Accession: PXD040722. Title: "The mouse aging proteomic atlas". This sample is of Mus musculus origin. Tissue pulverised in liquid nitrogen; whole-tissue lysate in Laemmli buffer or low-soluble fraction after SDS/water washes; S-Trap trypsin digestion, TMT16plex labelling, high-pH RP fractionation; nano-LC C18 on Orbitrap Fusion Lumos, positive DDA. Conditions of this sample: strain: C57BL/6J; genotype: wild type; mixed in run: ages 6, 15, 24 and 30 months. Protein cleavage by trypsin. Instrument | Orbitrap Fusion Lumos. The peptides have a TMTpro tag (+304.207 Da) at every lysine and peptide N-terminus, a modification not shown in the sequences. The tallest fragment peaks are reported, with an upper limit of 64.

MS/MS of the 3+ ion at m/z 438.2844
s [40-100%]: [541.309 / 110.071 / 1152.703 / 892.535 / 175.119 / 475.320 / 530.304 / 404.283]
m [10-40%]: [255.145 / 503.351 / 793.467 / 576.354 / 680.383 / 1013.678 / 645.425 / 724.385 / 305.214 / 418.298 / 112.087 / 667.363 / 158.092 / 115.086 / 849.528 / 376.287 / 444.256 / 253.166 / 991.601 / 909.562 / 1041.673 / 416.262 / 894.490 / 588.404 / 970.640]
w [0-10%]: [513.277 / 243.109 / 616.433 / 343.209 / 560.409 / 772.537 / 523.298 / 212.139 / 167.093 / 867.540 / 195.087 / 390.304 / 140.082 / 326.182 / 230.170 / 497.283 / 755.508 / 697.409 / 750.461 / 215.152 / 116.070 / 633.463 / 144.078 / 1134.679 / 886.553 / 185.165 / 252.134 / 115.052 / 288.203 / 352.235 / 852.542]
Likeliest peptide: VVLRPTAPR [99%]
Mods: only the fixed ones
Chemical formula: C53[13C]7H106N16[15N]2O14
Measured neutral mass: 1311.831 Da
Order not shown by the fragments: none
Peak identities: 175.119 -> y1; 343.209 -> y3; 444.256 -> y4; 541.309 -> y5; 697.409 -> y6; 909.562 -> y8; 404.283 -> b1; 503.351 -> b2; 616.433 -> b3; 772.537 -> b4; 970.640 -> b6; 1041.673 -> b7; 158.092 -> y1-NH3; 255.145 -> y2-NH3; 326.182 -> y3-NH3; 523.298 -> y5-H2O; 680.383 -> y6-NH3; 793.467 -> y7-NH3; 892.535 -> y8-NH3; 755.508 -> b4-NH3; 376.287 -> a1; 1013.678 -> a7; 112.087 -> imm R-NH3; 305.214 -> whole tag